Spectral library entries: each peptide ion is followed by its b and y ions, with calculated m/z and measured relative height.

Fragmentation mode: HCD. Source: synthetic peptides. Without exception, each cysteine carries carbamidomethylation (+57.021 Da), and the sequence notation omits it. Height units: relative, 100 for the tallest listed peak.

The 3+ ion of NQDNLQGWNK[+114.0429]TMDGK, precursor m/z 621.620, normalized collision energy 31
1278.590 ... 10 y10,
1150.531 ... 59 y9,
1093.510 ... 16 y8,
907.430 ... 63 y7,
810.875 ... 20 y13(2+),
793.387 ... 46 y6,
753.362 ... 15 y12(2+),
696.340 ... 25 y11(2+),
639.798 ... 14 y10(2+),
585.263 ... 17 b5,
575.769 ... 30 y9(2+),
551.249 ... 99 y5,
547.258 ... 17 y8(2+),
472.179 ... 18 b4,
454.219 ... 20 y7(2+),
450.202 ... 48 y4,
397.197 ... 10 y6(2+),
358.136 ... 14 b3,
319.161 ... 49 y3,
243.109 ... 49 b2,
204.134 ... 100 y2,
147.113 ... 23 y1

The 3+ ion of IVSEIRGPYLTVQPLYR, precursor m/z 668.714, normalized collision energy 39
1306.715 ... 21 y11,
1249.694 ... 8 y10,
1229.689 ... 3 b11,
1152.641 ... 3 y9,
1128.641 ... 4 b10,
1015.557 ... 12 b9,
989.578 ... 13 y8,
946.025 ... 23 y16(2+),
896.491 ... 100 y15(2+),
876.494 ... 32 y7,
852.975 ... 5 y14(2+),
788.454 ... 45 y13(2+),
777.438 ... 2 b14(2+),
775.446 ... 29 y6,
755.441 ... 4 b7,
731.912 ... 4 y12(2+),
698.420 ... 5 b6,
676.378 ... 29 y5,
625.351 ... 1 y10(2+),
548.319 ... 76 y4,
542.318 ... 4 b5,
451.266 ... 8 y3,
429.234 ... 4 b4,
338.182 ... 12 y2,
300.192 ... 2 b3,
274.663 ... 3 y4(2+),
213.160 ... 29 b2,
175.119 ... 43 y1

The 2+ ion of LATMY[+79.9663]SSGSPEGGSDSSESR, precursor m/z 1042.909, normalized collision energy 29
1668.602 ... 9 y16,
1425.572 ... 28 y15,
1338.540 ... 19 y14,
1251.508 ... 23 y13,
1194.487 ... 16 y12,
1107.455 ... 100 y11,
1010.402 ... 5 y10,
978.364 ... 9 b9,
950.849 ... 6 y18(2+),
900.325 ... 3 y17(2+),
891.332 ... 5 b8,
881.360 ... 28 y9,
834.310 ... 1 b7,
824.338 ... 11 y8,
767.317 ... 5 y7,
747.278 ... 3 b6,
680.285 ... 6 y6,
660.246 ... 12 b5,
565.258 ... 11 y5,
478.226 ... 5 y4,
391.194 ... 5 y3,
286.176 ... 13 b3,
262.151 ... 10 y2,
185.128 ... 5 b2,
175.119 ... 5 y1

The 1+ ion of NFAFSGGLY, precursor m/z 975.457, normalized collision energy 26
861.414 ... 4 y8,
794.383 ... 46 b8,
714.346 ... 18 y7,
681.299 ... 34 b7,
643.309 ... 37 y6,
624.278 ... 10 b6,
567.256 ... 23 b5,
496.240 ... 20 y5,
480.224 ... 29 b4,
409.208 ... 5 y4,
352.187 ... 2 y3,
333.156 ... 100 b3,
295.165 ... 5 y2,
262.119 ... 60 b2,
182.081 ... 2 y1

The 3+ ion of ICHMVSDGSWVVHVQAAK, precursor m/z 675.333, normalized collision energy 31
1482.770 ... 6 y14,
1383.702 ... 10 y13,
1296.670 ... 5 y12,
1272.550 ... 9 b11,
1181.643 ... 5 y11,
1173.482 ... 11 b10,
1124.621 ... 3 y10,
1037.589 ... 15 y9,
987.402 ... 30 b9,
955.954 ... 2 y17(2+),
939.443 ... 3 b17(2+),
903.924 ... 5 b16(2+),
900.370 ... 19 b8,
875.938 ... 30 y16(2+),
868.406 ... 8 b15(2+),
851.510 ... 49 y8,
843.349 ... 11 b7,
807.409 ... 20 y15(2+),
804.377 ... 5 b14(2+),
754.842 ... 6 b13(2+),
752.441 ... 100 y7,
741.889 ... 24 y14(2+),
728.322 ... 6 b6,
692.354 ... 25 y13(2+),
686.313 ... 1 b12(2+),
653.373 ... 96 y6,
648.838 ... 7 y12(2+),
641.290 ... 29 b5,
636.779 ... 3 b11(2+),
591.325 ... 15 y11(2+),
587.244 ... 5 b10(2+),
562.814 ... 4 y10(2+),
542.221 ... 28 b4,
519.298 ... 10 y9(2+),
516.314 ... 51 y5,
494.205 ... 2 b9(2+),
450.689 ... 4 b8(2+),
426.259 ... 12 y8(2+),
422.178 ... 1 b7(2+),
417.246 ... 35 y4,
411.181 ... 63 b3,
376.724 ... 25 y7(2+),
327.190 ... 41 y6(2+),
289.187 ... 20 y3,
274.122 ... 23 b2,
218.150 ... 19 y2,
147.113 ... 31 y1

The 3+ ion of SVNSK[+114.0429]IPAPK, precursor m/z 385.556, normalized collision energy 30
854.509 ... 3 y7,
767.477 ... 2 y6,
630.321 ... 5 b5,
525.340 ... 11 y5,
427.758 ... 4 y7(2+),
412.255 ... 69 y4,
388.183 ... 4 b4,
315.664 ... 1 b5(2+),
315.203 ... 13 y3,
301.151 ... 7 b3,
244.166 ... 100 y2,
206.631 ... 13 y4(2+),
187.108 ... 25 b2,
147.113 ... 14 y1

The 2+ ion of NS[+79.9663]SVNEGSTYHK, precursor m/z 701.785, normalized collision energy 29
1121.522 ... 15 y10,
1034.490 ... 25 y9,
935.422 ... 100 y8,
821.379 ... 32 y7,
692.336 ... 58 y6,
561.265 ... 9 y10(2+),
548.283 ... 9 y4,
517.749 ... 4 y9(2+),
468.215 ... 6 y8(2+),
447.235 ... 8 y3,
284.172 ... 21 y2,
282.049 ... 12 b2,
147.113 ... 11 y1

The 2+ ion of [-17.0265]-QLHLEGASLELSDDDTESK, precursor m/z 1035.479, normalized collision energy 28
1708.776 ... 15 y16,
1606.723 ... 10 b15,
1595.692 ... 42 y15,
1466.649 ... 62 y14,
1409.628 ... 13 y13,
1376.669 ... 9 b13,
1338.591 ... 52 y12,
1261.642 ... 7 b12,
1251.559 ... 20 y11,
1174.610 ... 25 b11,
1138.475 ... 32 y10,
1061.526 ... 45 b10,
1009.432 ... 46 y9,
932.484 ... 7 b9,
923.421 ... 29 y17(2+),
896.348 ... 45 y8,
819.400 ... 21 b8,
809.316 ... 16 y7,
732.367 ... 60 b7,
694.289 ... 19 y6,
661.330 ... 38 b6,
604.309 ... 88 b5,
579.262 ... 17 y5,
475.266 ... 59 b4,
464.235 ... 22 y4,
363.187 ... 17 y3,
362.182 ... 100 b3,
234.145 ... 33 y2,
147.113 ... 15 y1

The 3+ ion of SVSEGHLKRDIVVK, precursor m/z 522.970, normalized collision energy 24
710.899 ... 6 b13(2+),
690.902 ... 100 y12(2+),
661.365 ... 2 b12(2+),
647.385 ... 5 y11(2+),
582.864 ... 6 y10(2+),
554.353 ... 1 y9(2+),
274.140 ... 1 b3,
246.181 ... 1 y2,
187.108 ... 14 b2,
147.113 ... 2 y1

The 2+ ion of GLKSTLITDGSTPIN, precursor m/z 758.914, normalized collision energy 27
1384.768 ... 4 b14,
1271.684 ... 2 b13,
1174.631 ... 28 b12,
1073.584 ... 5 b11,
986.552 ... 3 b10,
929.530 ... 6 b9,
917.457 ... 4 y9,
814.503 ... 6 b8,
804.373 ... 14 y8,
713.456 ... 22 b7,
703.326 ... 3 y7,
692.888 ... 4 b14(2+),
636.346 ... 4 b13(2+),
600.372 ... 12 b6,
588.299 ... 3 y6,
487.287 ... 3 b5,
444.245 ... 9 y4,
386.240 ... 2 b4,
343.198 ... 100 y3,
299.208 ... 2 b3,
246.145 ... 4 y2,
133.061 ... 9 y1

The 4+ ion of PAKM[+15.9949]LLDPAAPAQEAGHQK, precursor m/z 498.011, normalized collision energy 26
1036.517 ... 2 y10,
1024.550 ... 6 b10,
965.480 ... 21 y9,
953.512 ... 2 b9,
868.427 ... 4 y8,
797.390 ... 7 y7,
785.423 ... 17 b7,
725.374 ... 3 b14(2+),
716.863 ... 1 y14(2+),
670.396 ... 6 b6,
669.331 ... 28 y6,
660.321 ... 21 y13(2+),
631.328 ... 5 y18(3+),
607.649 ... 7 y17(3+),
602.807 ... 100 y12(2+),
596.823 ... 20 b12(2+),
572.291 ... 2 b17(3+),
561.305 ... 5 b11(2+),
557.312 ... 6 b5,
554.281 ... 10 y11(2+),
540.289 ... 27 y5,
518.762 ... 25 y10(2+),
512.778 ... 58 b10(2+),
483.244 ... 39 y9(2+),
477.260 ... 13 b9(2+),
469.252 ... 18 y4,
444.228 ... 1 b4,
441.741 ... 4 b8(2+),
440.549 ... 3 y13(3+),
412.230 ... 3 y3,
402.207 ... 46 y12(3+),
399.199 ... 5 y7(2+),
393.215 ... 65 b7(2+),
335.701 ... 13 b6(2+),
335.169 ... 2 y6(2+),
322.498 ... 2 y9(3+),
297.192 ... 3 b3,
279.159 ... 4 b5(2+),
275.171 ... 6 y2,
270.648 ... 4 y5(2+),
169.097 ... 11 b2,
147.113 ... 3 y1

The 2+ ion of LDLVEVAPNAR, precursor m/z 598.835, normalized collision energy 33
1083.579 ... 7 y10,
968.552 ... 9 y9,
855.468 ... 39 y8,
756.400 ... 100 y7,
627.357 ... 49 y6,
570.313 ... 4 b5,
528.289 ... 48 y5,
457.252 ... 41 y4,
441.271 ... 6 b4,
360.199 ... 1 y3,
342.202 ... 52 b3,
246.156 ... 2 y2,
229.118 ... 44 b2,
175.119 ... 7 y1

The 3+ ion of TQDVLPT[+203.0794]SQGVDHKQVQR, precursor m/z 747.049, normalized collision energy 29
1281.666 ... 6 y11,
1066.575 ... 11 y9,
1005.516 ... 34 y16(2+),
948.003 ... 5 y15(2+),
910.485 ... 13 y7,
898.469 ... 35 y14(2+),
841.926 ... 58 y13(2+),
795.458 ... 45 y6,
658.399 ... 11 y5,
641.337 ... 13 y11(2+),
557.293 ... 26 b5,
530.305 ... 20 y4,
444.209 ... 82 b4,
402.246 ... 6 y3,
398.233 ... 5 y6(2+),
345.140 ... 100 b3,
303.178 ... 6 y2,
230.114 ... 93 b2,
175.119 ... 6 y1

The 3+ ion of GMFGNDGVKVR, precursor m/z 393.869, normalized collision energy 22
673.399 ... 1 y6,
558.372 ... 4 y5,
496.270 ... 100 y9(2+),
422.735 ... 31 y8(2+),
402.282 ... 2 y3,
394.225 ... 10 y7(2+),
337.203 ... 1 y6(2+),
279.690 ... 2 y5(2+),
189.069 ... 8 b2,
175.119 ... 1 y1